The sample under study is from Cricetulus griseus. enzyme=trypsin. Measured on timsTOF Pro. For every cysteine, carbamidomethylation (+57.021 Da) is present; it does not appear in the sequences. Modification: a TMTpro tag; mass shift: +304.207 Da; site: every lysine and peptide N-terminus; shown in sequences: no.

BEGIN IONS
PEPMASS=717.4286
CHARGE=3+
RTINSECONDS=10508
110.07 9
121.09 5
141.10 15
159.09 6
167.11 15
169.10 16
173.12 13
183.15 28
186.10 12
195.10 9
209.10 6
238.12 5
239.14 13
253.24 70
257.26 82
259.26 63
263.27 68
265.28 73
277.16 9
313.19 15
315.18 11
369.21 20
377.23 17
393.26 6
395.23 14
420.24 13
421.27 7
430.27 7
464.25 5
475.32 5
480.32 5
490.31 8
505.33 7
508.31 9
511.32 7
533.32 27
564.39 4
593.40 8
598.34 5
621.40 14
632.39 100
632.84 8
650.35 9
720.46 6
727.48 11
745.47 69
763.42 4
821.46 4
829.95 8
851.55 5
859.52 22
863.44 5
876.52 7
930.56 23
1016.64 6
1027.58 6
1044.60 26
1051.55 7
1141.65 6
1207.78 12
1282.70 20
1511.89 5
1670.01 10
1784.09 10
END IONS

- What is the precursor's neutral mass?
  The neutral mass is 2149.264 Da, from (m/z − 1.00728) × 3.

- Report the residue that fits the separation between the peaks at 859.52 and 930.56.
  The residue mass of alanine (A) is 71.04, which matches the gap of 71.04.

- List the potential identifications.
  DIVINANPASPPISLLVL
Chance of being right: 99%

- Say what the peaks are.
  395.23 -> SPPI internal, 420.24 -> b1, 505.33 -> a2, 508.31 -> PPISL internal, 533.32 -> b2, 621.40 -> PPISLL internal, 632.39 -> b3, 745.47 -> b4, 851.55 -> y8, 859.52 -> b5, 930.56 -> b6, 1027.58 -> b7-NH3, 1044.60 -> b7, 1141.65 -> b8, 1282.70 -> b10-NH3